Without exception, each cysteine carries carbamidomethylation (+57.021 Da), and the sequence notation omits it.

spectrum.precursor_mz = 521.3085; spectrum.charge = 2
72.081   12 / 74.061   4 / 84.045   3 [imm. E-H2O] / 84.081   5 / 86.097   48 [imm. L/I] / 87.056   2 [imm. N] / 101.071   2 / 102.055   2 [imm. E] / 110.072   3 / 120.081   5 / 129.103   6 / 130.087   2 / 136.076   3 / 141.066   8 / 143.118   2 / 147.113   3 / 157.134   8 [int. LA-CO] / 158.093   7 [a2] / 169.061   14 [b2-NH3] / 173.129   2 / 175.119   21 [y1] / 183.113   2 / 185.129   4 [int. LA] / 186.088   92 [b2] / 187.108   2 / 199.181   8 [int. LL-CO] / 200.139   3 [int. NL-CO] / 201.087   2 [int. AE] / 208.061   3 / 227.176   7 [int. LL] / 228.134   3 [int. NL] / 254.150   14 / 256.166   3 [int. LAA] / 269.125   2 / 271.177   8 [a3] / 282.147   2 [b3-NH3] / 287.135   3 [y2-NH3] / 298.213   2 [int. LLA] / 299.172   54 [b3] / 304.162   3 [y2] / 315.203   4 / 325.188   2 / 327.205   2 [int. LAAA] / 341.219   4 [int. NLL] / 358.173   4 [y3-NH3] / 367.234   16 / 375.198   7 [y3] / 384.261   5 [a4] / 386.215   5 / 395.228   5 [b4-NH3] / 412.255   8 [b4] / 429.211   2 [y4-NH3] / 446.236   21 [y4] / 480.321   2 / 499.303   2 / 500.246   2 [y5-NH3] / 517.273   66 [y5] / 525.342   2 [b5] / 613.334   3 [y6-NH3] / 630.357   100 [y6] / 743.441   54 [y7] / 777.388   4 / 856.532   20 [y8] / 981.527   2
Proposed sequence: ANLLLAAAER
Certainty: 99%
Molecular formula: C45H80N14O14; Theoretical neutral mass: 1040.5978 Da; Explained intensity: 84%; Bonds covered: 8 of 9; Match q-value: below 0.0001; Neutral mass: 1040.602 Da; Order taken from the database: A1-N2

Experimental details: The biological material was derived from Burkholderia sp. H5.7(2011). Conditions of this sample: strain: SRS-46; genome: SAMN08567954; material: cells; treatment: untreated (no uranium); dose: 0 µM uranium; time: 1 day; medium: 4 M medium with 0.04% yeast extract. Digestion was done with trypsin. Instrument for these spectra: Q Exactive.